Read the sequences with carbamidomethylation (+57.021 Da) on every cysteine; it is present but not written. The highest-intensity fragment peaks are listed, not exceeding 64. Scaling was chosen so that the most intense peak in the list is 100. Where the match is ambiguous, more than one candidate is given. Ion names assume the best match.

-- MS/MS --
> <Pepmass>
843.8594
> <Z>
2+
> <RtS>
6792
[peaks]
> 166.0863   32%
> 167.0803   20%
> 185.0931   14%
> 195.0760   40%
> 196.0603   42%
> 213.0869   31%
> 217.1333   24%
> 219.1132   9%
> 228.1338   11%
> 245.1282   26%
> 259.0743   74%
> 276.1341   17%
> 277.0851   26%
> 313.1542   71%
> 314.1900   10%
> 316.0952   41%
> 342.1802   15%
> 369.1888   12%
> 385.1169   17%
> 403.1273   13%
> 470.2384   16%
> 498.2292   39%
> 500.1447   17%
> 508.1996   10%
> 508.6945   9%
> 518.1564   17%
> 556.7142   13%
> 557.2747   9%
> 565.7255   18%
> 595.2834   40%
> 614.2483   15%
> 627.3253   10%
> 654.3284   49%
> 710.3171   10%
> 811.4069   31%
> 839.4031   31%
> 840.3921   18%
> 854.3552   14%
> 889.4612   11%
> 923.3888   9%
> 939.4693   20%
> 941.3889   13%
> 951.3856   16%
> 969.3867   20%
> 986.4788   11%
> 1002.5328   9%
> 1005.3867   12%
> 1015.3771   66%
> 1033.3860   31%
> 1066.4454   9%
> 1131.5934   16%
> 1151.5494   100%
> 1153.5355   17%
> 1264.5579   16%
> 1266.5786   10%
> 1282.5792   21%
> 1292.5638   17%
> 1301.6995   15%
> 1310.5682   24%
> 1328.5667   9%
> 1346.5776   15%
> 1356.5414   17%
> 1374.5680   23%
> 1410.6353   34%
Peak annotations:
| m/z | ion |
|---|---|
| 166.0863 | y1 +F |
| 313.1542 | y2 +F |
| 557.2747 | y4 +PF |
| 654.3284 | y5 +P |
| 939.4693 | y7 +RE |
| 470.2384 | y7^2 |
| 1151.5494 | y9 +PD |
| 1266.5786 | y10 +D |
| 1410.6353 | y12 +GS |
| 277.0851 | b2 +EM[+15.9949] |
| 1033.3860 | b9 |
| 565.7255 | b10^2 +P |
| 614.2483 | b11^2 +P |
| 1374.5680 | b12 +F |
| 213.0869 | b2-64 |
| 259.0743 | b2-18 |
| 316.0952 | b3-18 |
| 403.1273 | b4-18 |
| 518.1564 | b5-18 |
| 969.3867 | b9-64 |
| 1015.3771 | b9-18 |
| 1066.4454 | b10-64 |
| 556.7142 | b10-18^2 |
| 1310.5682 | b12-64 |
| 1356.5414 | b12-18 |
| 1005.3867 | a9 |
| 217.1333 | internal PF-28 |
| 245.1282 | internal PF |
| 342.1802 | internal PPF |
| 369.1888 | internal PDR |
| 498.2292 | internal PDRE |
| 595.2834 | internal PDREP |
Best candidate: EM[+15.9949]GSDPDREPPFFF (very high, 99%)
Molecular formula: C76H103N17O25S
Monoisotopic mass: 1685.7032 Da
Matched intensity: 64%
Backbone bonds with an ion: 9 of 13
Protein: Probable 2-keto-4-pentenoate hydratase / 2-oxohepta-3-ene-1,7-dioic acid hydratase (Catechol pathway) oxidoreductase protein (Rmet_0279, Q1LRR1)
Residues: 74-87
Measured neutral mass: 1685.704 Da
Residues the ladder does not order: E1-M2, G3-S4, P6-D7, R8-E9

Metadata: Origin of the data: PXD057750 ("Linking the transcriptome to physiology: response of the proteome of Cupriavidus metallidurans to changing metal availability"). The sample was prepared from Cupriavidus metallidurans CH34. Sample details: medium: Tris-buffered mineral salt medium with sodium gluconate. Enzyme used for proteolysis: trypsin. Fragmentation was carried out by HCD, with Orbitrap Exploris 480 as the instrument.